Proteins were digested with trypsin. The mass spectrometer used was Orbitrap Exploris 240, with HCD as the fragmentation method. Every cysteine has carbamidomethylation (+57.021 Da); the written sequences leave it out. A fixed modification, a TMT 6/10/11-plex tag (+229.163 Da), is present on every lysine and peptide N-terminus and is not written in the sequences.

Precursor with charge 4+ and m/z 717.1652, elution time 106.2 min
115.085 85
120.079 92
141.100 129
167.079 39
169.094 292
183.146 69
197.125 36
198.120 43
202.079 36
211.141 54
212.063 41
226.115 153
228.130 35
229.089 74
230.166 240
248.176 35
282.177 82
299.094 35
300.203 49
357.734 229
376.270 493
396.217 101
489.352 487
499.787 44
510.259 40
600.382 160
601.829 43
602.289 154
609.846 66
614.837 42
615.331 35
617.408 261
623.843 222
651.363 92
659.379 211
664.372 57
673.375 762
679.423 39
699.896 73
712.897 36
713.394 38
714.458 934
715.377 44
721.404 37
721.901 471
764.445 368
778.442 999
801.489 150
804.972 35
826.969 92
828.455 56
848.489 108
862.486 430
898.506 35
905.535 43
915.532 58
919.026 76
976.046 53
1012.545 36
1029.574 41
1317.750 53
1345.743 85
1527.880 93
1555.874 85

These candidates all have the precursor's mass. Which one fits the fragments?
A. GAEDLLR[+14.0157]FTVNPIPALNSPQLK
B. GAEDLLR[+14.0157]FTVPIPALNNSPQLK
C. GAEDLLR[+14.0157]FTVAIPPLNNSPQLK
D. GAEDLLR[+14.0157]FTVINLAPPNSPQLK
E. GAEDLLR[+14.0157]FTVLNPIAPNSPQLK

Choice B (GAEDLLR[+14.0157]FTVPIPALNNSPQLK).

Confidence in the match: 90%
Assigned peaks:
120.079 → F immonium
141.100 → internal PA-CO
169.094 → internal PA
183.146 → internal PI-CO
197.125 → internal VP
198.120 → internal PQ-CO
202.079 → internal NS
211.141 → internal PI
226.115 → internal PQ
228.130 → internal LN
229.089 → internal NN
230.166 → tag ion
282.177 → internal IPA
357.734 → y4++
376.270 → y1
396.217 → internal PALN
489.352 → y2
499.787 → b7++
510.259 → internal PALNN
600.382 → y3-NH3
602.289 → b4
614.837 → b9-H2O++
615.331 → b9-NH3++
617.408 → y3
623.843 → b9++
664.372 → b10-H2O++
673.375 → b10++
712.897 → b11-H2O++
713.394 → b11-NH3++
714.458 → y4
715.377 → b5
721.901 → b11++
778.442 → b12++
801.489 → y5
826.969 → b13++
828.455 → b6
862.486 → b14++
898.506 → y6-NH3
915.532 → y6
919.026 → b15++
976.046 → b16++
1012.545 → y7-NH3
1029.574 → y7
1317.750 → a10
1345.743 → b10
1527.880 → a12
1555.874 → b12